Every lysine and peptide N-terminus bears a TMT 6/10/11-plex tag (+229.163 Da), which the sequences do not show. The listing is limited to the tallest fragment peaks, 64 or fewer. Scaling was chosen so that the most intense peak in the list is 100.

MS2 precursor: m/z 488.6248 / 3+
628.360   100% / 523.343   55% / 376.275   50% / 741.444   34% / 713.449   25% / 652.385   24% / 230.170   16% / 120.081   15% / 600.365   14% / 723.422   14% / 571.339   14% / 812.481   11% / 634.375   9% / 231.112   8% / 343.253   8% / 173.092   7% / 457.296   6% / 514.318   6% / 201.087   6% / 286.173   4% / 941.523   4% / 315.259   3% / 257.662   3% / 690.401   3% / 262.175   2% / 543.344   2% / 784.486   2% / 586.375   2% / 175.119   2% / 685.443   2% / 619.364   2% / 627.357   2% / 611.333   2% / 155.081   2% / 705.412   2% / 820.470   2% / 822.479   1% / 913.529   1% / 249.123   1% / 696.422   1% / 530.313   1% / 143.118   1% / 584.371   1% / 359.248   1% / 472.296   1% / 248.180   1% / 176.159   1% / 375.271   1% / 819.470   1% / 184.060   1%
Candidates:
#1 LNGGGLAEFK	very high, 99%
Calculated monoisotopic mass: 1462.8550 Da; Precursor error: -1.6 ppm; Matched intensity: 91%; Bonds covered: 9 of 9; Measured neutral mass: 1462.853 Da
Matched peaks: b5 = 628.360; y2 = 523.343; y1 = 376.275; b6 = 741.444; a6 = 713.449; y3 = 652.385; cleaved tag = 230.170; imm F = 120.081; a5 = 600.365; y4 = 723.422; b4 = 571.339; b7 = 812.481; y3-H2O = 634.375; b1 = 343.253; internal AE-CO = 173.092; b2 = 457.296; b3 = 514.318; internal AE = 201.087; b8 = 941.523; a1 = 315.259; y2++ = 262.175; a4 = 543.344; a7 = 784.486; b5-NH3 = 611.333; y4-H2O = 705.412; a8 = 913.529; y1-NH3 = 359.248

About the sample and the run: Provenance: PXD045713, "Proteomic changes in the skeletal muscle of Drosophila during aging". The sample was prepared from Drosophila melanogaster. Sample conditions: run type: fraction series; strain: w1118; material: thorax (skeletal muscle), male; mixed conditions: age 1 week and 8 weeks; fraction: 1. Proteins were cut into peptides with trypsin. Precursors were fragmented using HCD; instrument: Orbitrap Fusion.